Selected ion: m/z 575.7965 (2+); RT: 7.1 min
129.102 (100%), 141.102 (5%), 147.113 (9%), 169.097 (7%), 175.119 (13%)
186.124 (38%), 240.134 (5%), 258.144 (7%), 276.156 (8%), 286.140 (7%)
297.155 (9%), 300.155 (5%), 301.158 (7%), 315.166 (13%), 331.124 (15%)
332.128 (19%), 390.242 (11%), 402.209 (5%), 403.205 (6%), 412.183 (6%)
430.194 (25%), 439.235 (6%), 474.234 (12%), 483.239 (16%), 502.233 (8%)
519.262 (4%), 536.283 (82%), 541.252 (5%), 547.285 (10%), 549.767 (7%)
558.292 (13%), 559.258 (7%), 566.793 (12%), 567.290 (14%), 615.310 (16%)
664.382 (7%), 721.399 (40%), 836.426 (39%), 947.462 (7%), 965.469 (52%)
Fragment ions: 175.119 = y1 +R | 439.235 = y3 +YT | 536.283 = y4 +P | 664.382 = y5 +K | 721.399 = y6 +G | 836.426 = y7 +D | 965.469 = y8 +E | 483.239 = y8^2+ | 547.285 = y9^2+ +K | 186.124 = b2 +GK | 315.166 = b3 +E | 430.194 = b4 +D | 615.310 = b6 +GK | 519.262 = y4-17 | 947.462 = y8-18 | 474.234 = y8-18^2+ | 169.097 = b2-17 | 297.155 = b3-18 | 412.183 = b4-18 | 566.793 = parent-18^2+ | 240.134 = int KE-18 | 258.144 = int KE | 567.290 = parent-18^2+ 13C
Proposed sequence: GKEDGKPYTR, very strong, 99%
Modified residues: none
Precursor error: +0.5 ppm
Explained intensity: 65%
Protein match: Uncharacterized protein (Amuc_1267, B2URK7)
Species: Akkermansia muciniphila
Measured neutral mass: 1149.578 Da

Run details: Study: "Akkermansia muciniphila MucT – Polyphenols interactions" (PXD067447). This one is from Akkermansia muciniphila ATCC BAA-835. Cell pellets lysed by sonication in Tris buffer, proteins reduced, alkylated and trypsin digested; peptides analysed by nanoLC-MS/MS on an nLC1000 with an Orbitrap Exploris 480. The sample: strain: MucT (ATCC BAA-835); material: cells; medium: basal medium; treatment: vehicle control; time: 21 h. Protease used: trypsin. For these measurements the instrument was Orbitrap Exploris 480 and fragmentation was done by HCD.